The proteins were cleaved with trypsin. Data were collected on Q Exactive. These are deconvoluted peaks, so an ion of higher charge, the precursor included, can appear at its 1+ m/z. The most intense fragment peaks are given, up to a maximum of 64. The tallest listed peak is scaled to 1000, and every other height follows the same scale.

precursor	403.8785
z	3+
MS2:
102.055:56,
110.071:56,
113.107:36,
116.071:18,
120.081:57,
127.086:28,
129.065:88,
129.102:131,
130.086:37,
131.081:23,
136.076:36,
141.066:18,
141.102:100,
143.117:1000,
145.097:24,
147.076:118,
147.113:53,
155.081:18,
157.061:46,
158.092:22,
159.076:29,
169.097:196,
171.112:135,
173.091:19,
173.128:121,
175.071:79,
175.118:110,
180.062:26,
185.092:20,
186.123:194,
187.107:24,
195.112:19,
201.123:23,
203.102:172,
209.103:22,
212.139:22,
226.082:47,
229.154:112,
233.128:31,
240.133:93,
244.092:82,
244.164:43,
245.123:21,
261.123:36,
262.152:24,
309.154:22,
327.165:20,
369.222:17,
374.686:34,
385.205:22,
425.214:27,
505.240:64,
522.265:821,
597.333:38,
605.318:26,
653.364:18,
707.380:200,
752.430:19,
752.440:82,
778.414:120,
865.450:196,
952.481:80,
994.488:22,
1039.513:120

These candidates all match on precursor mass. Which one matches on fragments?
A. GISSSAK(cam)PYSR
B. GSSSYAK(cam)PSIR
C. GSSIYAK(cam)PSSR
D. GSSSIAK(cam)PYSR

Final answer: A, GISSSAK(cam)PYSR. b and y ions matched to peaks: 10 for A, 1 for B, 3 for C and 6 for D.

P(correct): 90%
Fragment ions:
175.118	y1
262.152	y2
425.214	y3
522.265	y4
707.380	y5
778.414	y6
865.450	y7
952.481	y8
1039.513	y9
171.112	b2
158.092	y1-NH3
245.123	y2-NH3
505.240	y4-NH3
240.133	b3-H2O
327.165	b4-H2O
143.117	a2
131.081	int(SA-CO)
141.066	int(SA-H2O)
147.076	int(SS-CO)
157.061	int(SS-H2O)
159.076	int(SA)
173.128	int(IS-CO)
175.071	int(SS)
201.123	int(IS)
233.128	int(PY-CO)
261.123	int(PY)
136.076	Y immonium